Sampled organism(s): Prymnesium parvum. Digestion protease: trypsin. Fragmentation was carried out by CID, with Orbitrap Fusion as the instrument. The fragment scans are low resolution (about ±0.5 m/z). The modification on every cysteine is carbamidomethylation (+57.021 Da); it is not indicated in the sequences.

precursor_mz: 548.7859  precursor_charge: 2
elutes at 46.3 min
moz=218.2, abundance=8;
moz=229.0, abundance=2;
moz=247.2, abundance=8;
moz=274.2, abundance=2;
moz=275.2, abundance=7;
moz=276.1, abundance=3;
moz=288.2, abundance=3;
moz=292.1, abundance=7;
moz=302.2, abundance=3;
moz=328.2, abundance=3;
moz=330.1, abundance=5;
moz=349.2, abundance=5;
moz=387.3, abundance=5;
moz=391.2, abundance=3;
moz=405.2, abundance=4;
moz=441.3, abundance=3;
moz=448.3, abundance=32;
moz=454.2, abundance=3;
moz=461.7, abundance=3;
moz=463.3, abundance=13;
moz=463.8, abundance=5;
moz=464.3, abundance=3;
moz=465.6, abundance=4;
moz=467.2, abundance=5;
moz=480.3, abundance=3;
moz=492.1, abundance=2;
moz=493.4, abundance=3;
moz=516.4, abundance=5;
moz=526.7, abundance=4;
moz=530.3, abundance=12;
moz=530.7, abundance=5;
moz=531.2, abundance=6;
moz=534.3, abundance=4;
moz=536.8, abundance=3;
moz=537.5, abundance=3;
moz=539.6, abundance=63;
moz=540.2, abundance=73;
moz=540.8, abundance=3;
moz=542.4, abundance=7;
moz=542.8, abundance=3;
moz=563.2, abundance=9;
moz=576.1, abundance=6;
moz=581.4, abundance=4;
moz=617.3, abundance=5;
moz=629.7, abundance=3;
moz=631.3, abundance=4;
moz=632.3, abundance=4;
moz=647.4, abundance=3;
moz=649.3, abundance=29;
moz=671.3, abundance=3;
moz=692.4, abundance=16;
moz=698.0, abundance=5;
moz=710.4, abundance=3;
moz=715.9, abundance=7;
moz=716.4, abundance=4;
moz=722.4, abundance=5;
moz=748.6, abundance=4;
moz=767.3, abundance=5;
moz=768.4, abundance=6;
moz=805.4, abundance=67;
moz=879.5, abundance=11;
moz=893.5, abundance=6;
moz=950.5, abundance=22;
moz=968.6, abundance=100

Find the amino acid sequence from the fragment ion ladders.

The precursor ion (m/z 548.7859, charge 2+) has a neutral mass of 1095.557 Da.

y ions, from the C-terminus, starting at water plus a proton (19.018):
y2 218.2: +199.2 = a mass that would fit A + K/Q
y3 349.2: +131.0 = M
y4 448.3: +99.1 = V
y5 563.2: +114.9 = D
y6 692.4: +129.2 = E
y7 805.4: +113.0 = L/I
y8 968.6: +163.2 = Y
The gap from the last y ion to the whole peptide (MH+) is 128.0, which corresponds to K/Q

b ions in order from the N-terminus, measured from a proton (1.007):
b2 292.1: +291.1 = a mass that would fit C(+57.02) + M, or K/Q + Y
b3 405.2: +113.1 = L/I
b4 534.3: +129.1 = E
b5 649.3: +115.0 = D
b7 879.5: +230.2 = a mass that would fit D + D, or E + T, or M + V
b8 950.5: +71.0 = A
Last b ion to whole peptide (MH+, less water): 128.1 = K/Q

The peptide that matches is KYLEDVMAK, with a calculated mass of 1095.563 Da. The mass differences alone cannot distinguish L from I or K from Q.

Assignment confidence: very strong
Assigned peaks:
y2	218.2
y3	349.2
y4	448.3
y5	563.2
y6	692.4
y7	805.4
y8	968.6
b2	292.1
b3	405.2
b4	534.3
b5	649.3
b7	879.5
b8	950.5
b2-H2O	274.2
b2-NH3	275.2
b3-H2O	387.3
b4-H2O	516.4
b5-H2O	631.3
prec-H2O^2	540.2